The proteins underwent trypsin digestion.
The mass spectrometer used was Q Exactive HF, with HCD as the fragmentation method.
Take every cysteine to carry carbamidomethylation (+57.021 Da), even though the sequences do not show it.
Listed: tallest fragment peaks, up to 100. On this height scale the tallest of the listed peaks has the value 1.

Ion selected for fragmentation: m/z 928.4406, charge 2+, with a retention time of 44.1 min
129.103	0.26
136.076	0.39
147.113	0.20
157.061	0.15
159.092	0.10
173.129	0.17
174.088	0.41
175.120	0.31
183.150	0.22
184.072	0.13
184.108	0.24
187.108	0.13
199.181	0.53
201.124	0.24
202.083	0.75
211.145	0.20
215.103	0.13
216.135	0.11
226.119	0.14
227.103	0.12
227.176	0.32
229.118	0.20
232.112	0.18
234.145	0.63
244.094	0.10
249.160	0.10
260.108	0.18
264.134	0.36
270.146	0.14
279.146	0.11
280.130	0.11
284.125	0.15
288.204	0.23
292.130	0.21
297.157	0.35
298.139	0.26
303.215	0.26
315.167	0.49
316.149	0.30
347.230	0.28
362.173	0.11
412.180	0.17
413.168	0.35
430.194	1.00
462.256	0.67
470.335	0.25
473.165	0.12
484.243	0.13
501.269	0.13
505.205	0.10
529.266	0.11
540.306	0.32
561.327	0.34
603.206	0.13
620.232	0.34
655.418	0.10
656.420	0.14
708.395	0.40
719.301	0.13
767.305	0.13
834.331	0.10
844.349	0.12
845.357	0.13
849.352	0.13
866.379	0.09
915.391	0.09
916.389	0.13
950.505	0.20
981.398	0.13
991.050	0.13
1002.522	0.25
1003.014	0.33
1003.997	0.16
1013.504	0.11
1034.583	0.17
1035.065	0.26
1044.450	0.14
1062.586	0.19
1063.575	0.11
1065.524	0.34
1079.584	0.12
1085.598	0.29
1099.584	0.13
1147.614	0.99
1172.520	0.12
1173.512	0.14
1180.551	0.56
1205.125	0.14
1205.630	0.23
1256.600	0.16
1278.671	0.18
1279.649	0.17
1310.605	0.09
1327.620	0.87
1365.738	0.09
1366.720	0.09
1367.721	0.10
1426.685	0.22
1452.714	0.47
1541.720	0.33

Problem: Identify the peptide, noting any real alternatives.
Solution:
1. NSLDVFDDNQFVDISK 0.99

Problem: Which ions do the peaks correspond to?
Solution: 129.10: y1-H2O+, 147.11: y1+, 174.09: a2+, 184.07: b2-H2O+, 202.08: b2+, 216.14: y2-H2O+, 234.15: y2+, 297.16: b3-H2O+, 298.14: b3-NH3+, 315.17: b3+, 316.15: int SLD, 347.23: y3+, 362.17: int DVF, 412.18: b4-H2O+, 413.17: b4-NH3+, 430.19: b4+, 462.26: y4+, 473.17: int DDNQ, 501.27: a5+, 505.21: int DNQF, 529.27: b5+, 561.33: y5+, 708.40: y6+, 950.51: y8+, 1065.52: y9+, 1180.55: y10+, 1327.62: y11+, 1426.69: y12+, 1541.72: y13+

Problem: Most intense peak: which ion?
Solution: Assignment for m/z 430.194: b4+, i.e. the first 4 residues (NSLD), charge 1+.

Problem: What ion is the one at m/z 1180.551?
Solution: At m/z 1180.551 the ion is y10+, which denotes the last 10 residues (DDNQFVDISK), charge 1+.